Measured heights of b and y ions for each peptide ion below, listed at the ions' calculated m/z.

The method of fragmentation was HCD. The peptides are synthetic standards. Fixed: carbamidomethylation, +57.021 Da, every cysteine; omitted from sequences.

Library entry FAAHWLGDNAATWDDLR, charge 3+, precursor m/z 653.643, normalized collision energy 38
175.119/18.99(y_1)  219.113/8.00(b_2)  288.203/100.00(y_2)
403.230/20.00(y_3)  427.209/16.00(b_4)  449.714/2.00(b_8^2)
506.735/5.00(b_9^2)  518.257/25.00(y_4)  542.254/5.00(b_10^2)
613.288/18.99(b_5)  704.336/34.01(y_5)  726.372/14.00(b_6)
783.394/4.00(b_7)  805.384/46.00(y_6)  876.421/24.00(y_7)
898.421/14.00(b_8)  947.458/3.00(y_8)  1012.464/13.00(b_9)
1083.501/5.00(b_10)

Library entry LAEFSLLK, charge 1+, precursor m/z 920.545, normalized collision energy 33
147.113/41.99(y_1)  185.128/70.02(b_2)  260.197/66.02(y_2)
314.171/98.00(b_3)  373.281/64.01(y_3)  460.313/100.00(y_4)
461.239/22.00(b_4)  548.271/95.02(b_5)  607.381/64.01(y_5)
661.356/58.01(b_6)  736.424/38.99(y_6)  774.440/22.00(b_7)
807.461/29.00(y_7)

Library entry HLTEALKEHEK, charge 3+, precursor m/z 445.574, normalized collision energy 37
147.113/20.00(y_1)  251.150/100.00(b_2)  276.155/13.00(y_2)
335.680/5.00(y_5^2)  352.198/13.00(b_3)  392.222/4.00(y_6^2)
413.214/33.01(y_3)  427.740/3.00(y_7^2)  461.753/1.00(b_8^2)
481.241/30.00(b_4)  492.261/1.00(y_8^2)  530.283/3.00(b_9^2)
542.257/29.00(y_4)  542.785/5.00(y_9^2)  552.278/31.01(b_5)
594.804/2.00(b_10^2)  599.327/2.00(y_10^2)  665.362/6.00(b_6)
670.352/29.00(y_5)  783.436/8.00(y_6)  854.473/8.00(y_7)
922.499/2.00(b_8)  983.516/4.00(y_8)  1084.563/1.00(y_9)

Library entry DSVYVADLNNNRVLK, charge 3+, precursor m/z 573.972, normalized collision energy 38
147.113/100.00(y_1)  203.066/54.00(b_2)  260.197/34.01(y_2)
302.135/21.00(b_3)  359.265/6.00(y_3)  429.251/10.00(y_7^2)
465.198/4.00(b_4)  485.793/28.00(y_8^2)  515.366/8.00(y_4)
543.307/14.00(y_9^2)  578.825/39.99(y_10^2)  628.359/21.00(y_11^2)
629.409/10.00(y_5)  709.891/11.00(y_12^2)  743.452/24.00(y_6)
787.402/4.00(b_14^2)  857.495/49.00(y_7)  970.579/40.99(y_8)
1085.606/29.00(y_9)  1156.643/58.01(y_10)  1255.712/8.00(y_11)

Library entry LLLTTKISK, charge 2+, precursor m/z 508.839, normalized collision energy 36
147.113/16.00(y_1)  227.175/98.00(b_2)  234.145/24.00(y_2)
339.213/4.00(y_6^2)  340.259/3.00(b_3)  347.229/28.00(y_3)
395.755/10.00(y_7^2)  452.297/6.00(y_8^2)  475.324/22.00(y_4)
576.372/42.99(y_5)  670.450/9.00(b_6)  677.419/97.02(y_6)
790.503/100.00(y_7)  903.587/20.00(y_8)

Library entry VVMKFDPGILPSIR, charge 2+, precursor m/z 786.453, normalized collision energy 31
175.119/3.00(y_1)  199.144/16.00(b_2)  330.185/3.00(b_3)
458.280/2.00(b_4)  472.288/10.00(y_4)  585.372/8.00(y_5)
605.348/7.00(b_5)  621.864/12.00(y_11^2)  687.384/13.00(y_12^2)
698.456/1.00(y_6)  720.375/13.00(b_6)  736.918/2.00(y_13^2)
755.477/4.00(y_7)  852.530/100.00(y_8)  967.557/17.00(y_9)
987.533/2.00(b_9)  1100.617/2.00(b_10)  1114.625/26.00(y_10)
1242.720/7.00(y_11)  1373.761/5.00(y_12)